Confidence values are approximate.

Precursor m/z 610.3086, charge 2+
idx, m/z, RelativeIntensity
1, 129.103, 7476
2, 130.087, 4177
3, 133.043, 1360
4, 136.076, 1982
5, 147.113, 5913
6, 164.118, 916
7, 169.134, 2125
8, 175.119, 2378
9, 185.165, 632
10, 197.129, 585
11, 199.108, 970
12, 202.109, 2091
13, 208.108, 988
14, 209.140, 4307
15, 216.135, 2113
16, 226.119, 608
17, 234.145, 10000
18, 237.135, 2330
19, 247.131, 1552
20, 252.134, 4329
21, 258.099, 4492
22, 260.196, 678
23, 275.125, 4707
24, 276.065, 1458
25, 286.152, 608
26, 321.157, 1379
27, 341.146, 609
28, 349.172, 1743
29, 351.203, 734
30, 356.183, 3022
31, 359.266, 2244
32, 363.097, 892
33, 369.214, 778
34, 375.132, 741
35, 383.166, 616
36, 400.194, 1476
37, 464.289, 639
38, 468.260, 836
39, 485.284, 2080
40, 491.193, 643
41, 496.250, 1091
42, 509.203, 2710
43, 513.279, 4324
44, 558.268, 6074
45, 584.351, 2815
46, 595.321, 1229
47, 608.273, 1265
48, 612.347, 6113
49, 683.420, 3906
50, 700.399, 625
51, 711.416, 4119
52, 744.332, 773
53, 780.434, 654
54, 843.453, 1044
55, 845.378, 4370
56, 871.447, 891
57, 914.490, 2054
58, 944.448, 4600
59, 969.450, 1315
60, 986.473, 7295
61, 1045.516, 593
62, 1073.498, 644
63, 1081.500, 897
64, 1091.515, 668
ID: RENIVVC(cam)DSK [high, 99%]
Chemical formula: C49H86N16O18S; Mass error: -0.0 ppm; Intensity explained: 54%; Backbone bonds with an ion: 8 of 9; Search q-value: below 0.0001; Organism: Proteus mirabilis
Fragment ions: {"129.10": "y1-H2O", "130.09": "y1-NH3", "133.04": "immonium C(cam)", "147.11": "y1", "216.14": "y2-H2O", "234.15": "y2", "286.15": "b2", "349.17": "y3", "363.10": "int(C(cam)DS)", "375.13": "int(VC(cam)D)", "383.17": "b3-NH3", "400.19": "b3", "485.28": "a4", "491.19": "y4-H2O", "496.25": "b4-NH3", "509.20": "y4", "513.28": "b4", "584.35": "a5", "595.32": "b5-NH3", "608.27": "y5", "612.35": "b5", "683.42": "a6", "711.42": "b6", "843.45": "a7", "871.45": "b7", "969.45": "b8-NH3", "986.47": "b8", "1045.52": "a9", "1073.50": "b9"}
Probably co-isolated: HHVTADGYYR [z=2] - y1 175.12, b2 275.13, y4 558.27, y6 744.33, y7 845.38, y8 944.45

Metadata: The study covers Candida albicans and Proteus mirabilis HI4320. Conditions of this sample: strain: HI4320; medium: KBM cell culture medium; treatment: none (unconditioned medium); time: 5 h. The digesting enzyme was trypsin. Measurements were performed with Q Exactive HF as the instrument.